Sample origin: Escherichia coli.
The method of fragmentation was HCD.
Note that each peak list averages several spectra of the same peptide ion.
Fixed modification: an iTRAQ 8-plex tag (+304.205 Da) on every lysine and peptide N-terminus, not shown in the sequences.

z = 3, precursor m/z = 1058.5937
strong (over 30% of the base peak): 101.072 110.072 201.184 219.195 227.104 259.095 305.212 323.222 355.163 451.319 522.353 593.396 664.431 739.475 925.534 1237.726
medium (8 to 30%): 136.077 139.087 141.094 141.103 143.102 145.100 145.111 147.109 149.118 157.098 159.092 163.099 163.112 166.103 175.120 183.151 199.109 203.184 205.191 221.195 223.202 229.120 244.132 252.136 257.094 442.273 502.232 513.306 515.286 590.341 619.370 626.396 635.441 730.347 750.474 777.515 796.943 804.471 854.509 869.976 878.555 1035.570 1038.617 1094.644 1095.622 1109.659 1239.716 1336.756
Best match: HALLN(deam)AIAQPEQFVEISETLAAAK
Confidence: 99%
Theoretical neutral mass: 3172.7593 Da; Bonds covered: 18 of 23; From protein: Formate dehydrogenase, nitrate-inducible, major subunit (fdnG, P24183); Residues: 907-930; Protein's organism: Escherichia coli
Matched peaks: 101.072 -> immonium Q, 110.072 -> immonium H, 305.212 -> whole tag, 355.163 -> int. QPE, 442.273 -> b1, 451.319 -> y1, 502.232 -> int. PEQF, 513.306 -> b2, 522.353 -> y2, 593.396 -> y3, 619.370 -> b9(2+), 626.396 -> b3, 664.431 -> y4, 730.347 -> int. PEQFVE, 739.475 -> b4, 777.515 -> y5, 854.509 -> b5, 869.976 -> b13(2+), 878.555 -> y6, 925.534 -> b6, 1038.617 -> b7, 1094.644 -> y8, 1109.659 -> b8, 1237.726 -> b9, 1336.756 -> y10